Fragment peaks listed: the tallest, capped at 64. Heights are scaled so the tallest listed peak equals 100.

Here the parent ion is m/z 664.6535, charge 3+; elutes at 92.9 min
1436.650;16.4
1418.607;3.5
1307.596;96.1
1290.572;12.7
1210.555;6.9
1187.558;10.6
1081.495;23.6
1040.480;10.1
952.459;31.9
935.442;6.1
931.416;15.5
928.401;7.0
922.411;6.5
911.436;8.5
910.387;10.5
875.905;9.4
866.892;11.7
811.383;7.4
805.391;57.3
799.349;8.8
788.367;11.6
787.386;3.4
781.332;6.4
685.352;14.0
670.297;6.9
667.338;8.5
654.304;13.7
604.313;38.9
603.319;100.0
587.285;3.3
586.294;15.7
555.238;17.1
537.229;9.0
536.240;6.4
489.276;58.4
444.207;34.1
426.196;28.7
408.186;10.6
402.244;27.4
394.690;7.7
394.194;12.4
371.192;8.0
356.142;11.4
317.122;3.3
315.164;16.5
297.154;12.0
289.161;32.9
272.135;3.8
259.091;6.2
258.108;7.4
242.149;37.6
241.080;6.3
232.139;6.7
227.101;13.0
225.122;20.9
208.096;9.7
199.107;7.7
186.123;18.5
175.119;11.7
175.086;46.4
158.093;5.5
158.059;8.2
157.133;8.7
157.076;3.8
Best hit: IQEGKEPEEFW(+15.99)NSLGGR
Assignment confidence: 0.90
PTMs: oxidation on W11 | Error: +0.1 ppm | Matched intensity: 78% | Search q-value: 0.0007 | From protein: Scinderin (Scin, Q60604) | Species: Mus musculus | Neutral mass: 1990.939 Da | Order taken from the database: I1-Q2, G4-K5
Annotation: y1-NH3 (158.093), y1 (175.119), internal GK (186.123), internal EP-CO (199.107), b2-NH3 (225.122), internal EP (227.101), y2 (232.139), internal EE-H2O (241.080), b2 (242.149), internal QE (258.108), internal EE (259.091), y3-NH3 (272.135), y3 (289.161), internal EGK-H2O (297.154), internal EGK (315.164), internal W(+15.99)N (317.122), internal EPE (356.142), b3 (371.192), y7-H2O²⁺ (394.194), y7-NH3²⁺ (394.690), y4 (402.244), internal EGKE (444.207), y5 (489.276), y6-NH3 (586.294), y6 (603.319), y11²⁺ (654.304), b6-H2O (667.338), b6 (685.352), y7-H2O (787.386), y7-NH3 (788.367), y7 (805.391), y14²⁺ (811.383), y15-H2O²⁺ (866.892), y15²⁺ (875.905), b8 (911.436), y16-NH3²⁺ (931.416), y8-NH3 (935.442), y8 (952.459), b9 (1040.480), y9 (1081.495), b10 (1187.558), y10 (1210.555), y11-NH3 (1290.572), y11 (1307.596), y12 (1436.650)

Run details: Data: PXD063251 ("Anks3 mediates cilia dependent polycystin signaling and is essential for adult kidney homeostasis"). Sample organism: Mus musculus. Recorded for this sample: strain: Pkd1 flox/flox; Pax8rtTA; TetOCre; material: primary kidney cell culture; extract: anti-Anks3 immunoprecipitate, 75 kDa gel band. Enzyme: trypsin. Data acquired on Q Exactive Plus.